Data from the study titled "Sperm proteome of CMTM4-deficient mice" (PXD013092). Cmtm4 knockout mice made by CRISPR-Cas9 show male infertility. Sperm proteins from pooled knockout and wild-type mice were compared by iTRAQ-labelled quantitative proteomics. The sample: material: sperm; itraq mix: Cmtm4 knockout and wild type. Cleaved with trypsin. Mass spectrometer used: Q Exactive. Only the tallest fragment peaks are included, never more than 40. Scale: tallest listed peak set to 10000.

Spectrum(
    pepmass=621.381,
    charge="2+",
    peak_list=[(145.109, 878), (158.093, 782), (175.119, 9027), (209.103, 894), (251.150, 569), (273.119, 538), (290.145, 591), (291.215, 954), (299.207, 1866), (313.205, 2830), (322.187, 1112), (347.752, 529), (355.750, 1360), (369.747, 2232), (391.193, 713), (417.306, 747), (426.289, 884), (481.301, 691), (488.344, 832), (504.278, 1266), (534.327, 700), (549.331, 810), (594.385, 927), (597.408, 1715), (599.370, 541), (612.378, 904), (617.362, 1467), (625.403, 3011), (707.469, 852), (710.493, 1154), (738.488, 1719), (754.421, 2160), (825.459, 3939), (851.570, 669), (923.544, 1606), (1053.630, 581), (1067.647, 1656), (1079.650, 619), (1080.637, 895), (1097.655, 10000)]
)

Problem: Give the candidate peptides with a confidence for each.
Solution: [iTRAQ4plex]-K[iTRAQ4plex]AHLLTDR, 99%

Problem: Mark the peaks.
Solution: 175.119 (y1+), 290.145 (y2+), 391.193 (y3+), 504.278 (y4+), 617.362 (y5+), 754.421 (y6+), 825.459 (y7+), 417.306 (b1+), 488.344 (b2+), 625.403 (b3+), 738.488 (b4+), 369.747 (b4++), 851.570 (b5+), 426.289 (b5++), 1067.647 (b7+), 534.327 (b7++), 158.093 (y1-NH3+), 273.119 (y2-NH3+), 597.408 (a3+), 710.493 (a4+), 612.378 (precursor-H2O++), 209.103 (AH internal), 251.150 (HL internal), 322.187 (AHL internal), 145.109 (cleaved tag)

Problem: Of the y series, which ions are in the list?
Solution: y1, y2, y3, y4, y5, y6 and y7.